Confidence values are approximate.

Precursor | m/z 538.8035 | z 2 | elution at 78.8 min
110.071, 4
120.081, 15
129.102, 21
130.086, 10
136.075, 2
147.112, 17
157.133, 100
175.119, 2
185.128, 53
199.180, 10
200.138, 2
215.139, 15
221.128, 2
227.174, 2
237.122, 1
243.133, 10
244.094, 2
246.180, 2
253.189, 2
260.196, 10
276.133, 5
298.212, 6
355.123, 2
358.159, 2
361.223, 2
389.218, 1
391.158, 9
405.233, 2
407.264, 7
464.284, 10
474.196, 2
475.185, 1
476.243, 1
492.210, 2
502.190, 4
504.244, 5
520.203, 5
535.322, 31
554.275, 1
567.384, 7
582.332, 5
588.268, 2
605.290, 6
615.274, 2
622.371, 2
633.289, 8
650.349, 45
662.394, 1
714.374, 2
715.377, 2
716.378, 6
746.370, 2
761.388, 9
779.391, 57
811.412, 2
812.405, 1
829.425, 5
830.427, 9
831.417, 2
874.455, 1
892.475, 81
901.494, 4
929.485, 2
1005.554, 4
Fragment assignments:
  120.081 F immonium
  129.102 y1-H2O
  130.086 y1-NH3
  147.112 y1
  157.133 a2
  185.128 b2
  199.180 int LL-CO
  215.139 int LE-CO
  227.174 int LL
  243.133 int LE
  244.094 int DAG
  260.196 y2
  276.133 int AGF
  298.212 b3
  358.159 int LED
  389.218 int AGFL
  391.158 int DAGF
  407.264 y3
  464.284 y4
  535.322 y5
  650.349 y6
  779.391 y7
  892.475 y8
  1005.554 y9
Assignment: ALLEDAGFLK (prob. 0.99)
Modified residues: none | Elemental formula: C50H81N11O15 | Calculated monoisotopic mass: 1075.5914 Da | Precursor mass error: +1.0 ppm | Share of listed intensity explained: 81% | Bond coverage: 9 of 9 | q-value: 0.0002 | Protein's organism: Vibrio cholerae | Observed mass: 1075.592 Da | Residues the ladder does not order: none

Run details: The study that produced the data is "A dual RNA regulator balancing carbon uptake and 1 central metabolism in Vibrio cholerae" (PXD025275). The sample derives from Vibrio cholerae O1 biovar El Tor str. N16961. Digested with trypsin. Spectra were recorded on Q Exactive Plus using HCD fragmentation.